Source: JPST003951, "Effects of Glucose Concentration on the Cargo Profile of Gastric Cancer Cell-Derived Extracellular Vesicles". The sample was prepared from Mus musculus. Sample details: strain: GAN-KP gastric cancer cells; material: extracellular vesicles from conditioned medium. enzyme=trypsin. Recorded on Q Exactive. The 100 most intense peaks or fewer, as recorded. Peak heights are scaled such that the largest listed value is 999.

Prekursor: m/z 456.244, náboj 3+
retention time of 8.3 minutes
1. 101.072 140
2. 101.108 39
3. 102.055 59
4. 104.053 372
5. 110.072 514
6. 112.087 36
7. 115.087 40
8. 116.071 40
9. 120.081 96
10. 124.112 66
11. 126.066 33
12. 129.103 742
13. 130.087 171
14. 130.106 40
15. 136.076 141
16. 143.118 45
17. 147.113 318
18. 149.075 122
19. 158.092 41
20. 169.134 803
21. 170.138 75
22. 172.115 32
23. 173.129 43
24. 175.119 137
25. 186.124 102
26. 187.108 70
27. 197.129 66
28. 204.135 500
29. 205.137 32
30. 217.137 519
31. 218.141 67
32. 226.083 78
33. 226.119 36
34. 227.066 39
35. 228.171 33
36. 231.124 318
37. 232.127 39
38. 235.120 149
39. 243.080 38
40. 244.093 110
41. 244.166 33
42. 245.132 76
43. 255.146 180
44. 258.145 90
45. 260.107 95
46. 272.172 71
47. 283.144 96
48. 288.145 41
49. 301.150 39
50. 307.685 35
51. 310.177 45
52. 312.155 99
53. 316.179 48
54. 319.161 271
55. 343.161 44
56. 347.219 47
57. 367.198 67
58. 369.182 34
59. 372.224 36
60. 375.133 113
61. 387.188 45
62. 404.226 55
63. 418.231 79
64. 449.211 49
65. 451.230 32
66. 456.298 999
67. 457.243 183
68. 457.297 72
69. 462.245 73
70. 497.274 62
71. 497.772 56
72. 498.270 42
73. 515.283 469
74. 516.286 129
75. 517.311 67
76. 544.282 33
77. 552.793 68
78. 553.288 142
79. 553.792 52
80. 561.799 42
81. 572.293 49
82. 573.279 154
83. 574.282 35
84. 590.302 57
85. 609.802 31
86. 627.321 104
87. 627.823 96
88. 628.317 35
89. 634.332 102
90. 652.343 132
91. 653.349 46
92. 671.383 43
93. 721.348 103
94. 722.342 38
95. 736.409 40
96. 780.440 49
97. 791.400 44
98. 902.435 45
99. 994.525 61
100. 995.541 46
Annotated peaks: 147.113 y1 +K, 204.135 y2 +G, 319.161 y3 +D, 418.231 y4 +V, 515.283 y5 +P, 258.145 y5++, 652.343 y6 +H, 780.440 y7 +K, 994.525 y9 +DV, 561.799 y10++ +Q, 627.321 y11++ +M, 245.132 b2 +IM, 129.103 y1-H2O, 130.087 y1-NH3, 186.124 y2-H2O, 187.108 y2-NH3, 301.150 y3-H2O, 497.274 y5-H2O, 634.332 y6-H2O, 552.793 y10-H2O++, 553.288 y10-NH3++, 217.137 a2, 169.134 int(PV-CO), 197.129 int(PV), 228.171 int(VK), 235.120 int(HP), 244.093 int(QD), 260.107 int(MQ), 312.155 int(PVD), 343.161 int(QDV), 375.133 int(MQD), 449.211 int(HPVD), 101.072 imm Q, 101.108 imm K, 104.053 imm M, 110.072 imm H, 130.106 y1-H2O M+1, 170.138 int(PV-CO) M+1, 205.137 y2 M+1, 218.141 a2 M+1, 516.286 y5 M+1, 553.792 y10-NH3++ M+1, 627.823 y11++ M+1, 653.349 y6 M+1
ID: IMQDVKHPVDGK, 99%
PTMs: none | Formula: C59H99N17O18S | Calculated mass: 1365.7075 Da | Explained intensity: 62% | Cleavages seen: 10 of 11 | Organism: Mus musculus | Precursor neutral mass: 1365.710 Da | Residues whose order the peaks leave open: D4-V5